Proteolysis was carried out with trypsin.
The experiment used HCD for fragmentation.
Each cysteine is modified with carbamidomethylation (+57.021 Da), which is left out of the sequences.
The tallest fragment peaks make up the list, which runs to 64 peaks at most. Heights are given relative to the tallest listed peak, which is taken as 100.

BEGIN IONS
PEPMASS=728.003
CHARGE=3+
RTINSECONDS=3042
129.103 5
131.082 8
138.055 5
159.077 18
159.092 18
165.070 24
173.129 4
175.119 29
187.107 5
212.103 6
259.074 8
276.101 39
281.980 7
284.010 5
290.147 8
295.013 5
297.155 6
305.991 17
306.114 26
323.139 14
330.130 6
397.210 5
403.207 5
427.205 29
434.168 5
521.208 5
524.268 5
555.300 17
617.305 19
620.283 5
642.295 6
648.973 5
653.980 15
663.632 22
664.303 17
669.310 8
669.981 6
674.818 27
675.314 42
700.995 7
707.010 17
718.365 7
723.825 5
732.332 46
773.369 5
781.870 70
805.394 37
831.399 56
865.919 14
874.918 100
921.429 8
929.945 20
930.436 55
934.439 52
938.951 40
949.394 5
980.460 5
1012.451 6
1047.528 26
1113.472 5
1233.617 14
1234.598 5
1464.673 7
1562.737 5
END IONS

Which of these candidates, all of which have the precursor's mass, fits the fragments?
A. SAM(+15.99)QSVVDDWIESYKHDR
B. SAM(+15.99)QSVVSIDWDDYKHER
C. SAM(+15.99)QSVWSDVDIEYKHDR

Selected: A, SAM(+15.99)QSVVDDWIESYKHDR. The b and y ions that match come to 26 for A, 13 for B and 16 for C.

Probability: 99%
Annotation:
a2 131.082
b2 159.077
imm. W 159.092
y1 175.119
internal SV 187.107
internal M(+15.99)Q 276.101
y2 290.147
b3 306.114
internal VDD 330.130
y6++ 403.207
y3 427.205
b4 434.168
b5 521.208
y8++ 524.268
y4 555.300
y9++ 617.305
b6 620.283
y10++ 674.818
y16+++ 675.314
y5 718.365
y11-NH3++ 723.825
y11++ 732.332
y12++ 781.870
y6 805.394
y13++ 831.399
y14-H2O++ 865.919
y14++ 874.918
y15-H2O++ 929.945
y15-NH3++ 930.436
y7 934.439
y15++ 938.951
b9 949.394
y16-CH4SO++ 980.460
y16++ 1012.451
y8 1047.528
y9 1233.617
y12 1562.737